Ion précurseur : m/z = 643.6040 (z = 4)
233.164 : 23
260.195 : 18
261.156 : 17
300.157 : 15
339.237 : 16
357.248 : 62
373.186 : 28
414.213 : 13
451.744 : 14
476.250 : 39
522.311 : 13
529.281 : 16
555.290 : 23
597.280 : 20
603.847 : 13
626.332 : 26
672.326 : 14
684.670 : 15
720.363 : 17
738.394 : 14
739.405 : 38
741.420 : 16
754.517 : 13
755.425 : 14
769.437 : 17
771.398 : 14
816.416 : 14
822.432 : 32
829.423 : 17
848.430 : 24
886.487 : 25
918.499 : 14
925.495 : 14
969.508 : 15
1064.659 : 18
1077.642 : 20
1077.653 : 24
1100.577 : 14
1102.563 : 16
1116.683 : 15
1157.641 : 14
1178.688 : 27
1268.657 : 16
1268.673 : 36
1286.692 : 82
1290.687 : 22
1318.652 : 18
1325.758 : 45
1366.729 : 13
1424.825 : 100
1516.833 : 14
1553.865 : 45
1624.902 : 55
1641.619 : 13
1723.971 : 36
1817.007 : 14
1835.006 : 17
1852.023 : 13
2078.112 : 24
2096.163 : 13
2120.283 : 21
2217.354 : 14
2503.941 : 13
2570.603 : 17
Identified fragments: 260.195 -> y2; 357.248 -> y3; 754.517 -> y7; 1178.688 -> y11; 1325.758 -> y12; 1424.825 -> y13; 1553.865 -> y14; 1624.902 -> y15; 1723.971 -> y16; 1852.023 -> y17; 2096.163 -> y19; 261.156 -> b2; 476.250 -> b4; 720.363 -> b6; 848.430 -> b7; 771.398 -> b21+++; 339.237 -> y3-H2O; 1835.006 -> y17-NH3; 2078.112 -> y19-H2O; 555.290 -> b5-H2O; 233.164 -> a2; 300.157 -> internal VAE; 373.186 -> internal QPF
Peptide candidates:
1. FLSQPFQVAEVFT(-18.01)GHM(+15.99)GKLVPLK 75%

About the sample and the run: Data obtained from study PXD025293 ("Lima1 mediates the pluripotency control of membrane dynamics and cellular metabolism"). The biological source of the sample is Mus musculus. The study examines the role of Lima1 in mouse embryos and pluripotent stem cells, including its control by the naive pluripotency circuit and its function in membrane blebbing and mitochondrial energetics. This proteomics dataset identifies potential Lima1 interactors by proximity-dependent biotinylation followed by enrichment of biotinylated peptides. The sample: treatment: proximity-dependent biotinylation of Lima1 interactors; extract: anti-biotin antibody enrichment of biotinylated peptides. The peptides result from digestion with trypsin. Measured on timsTOF Pro. Note that fragments of known charge are reported as if singly charged.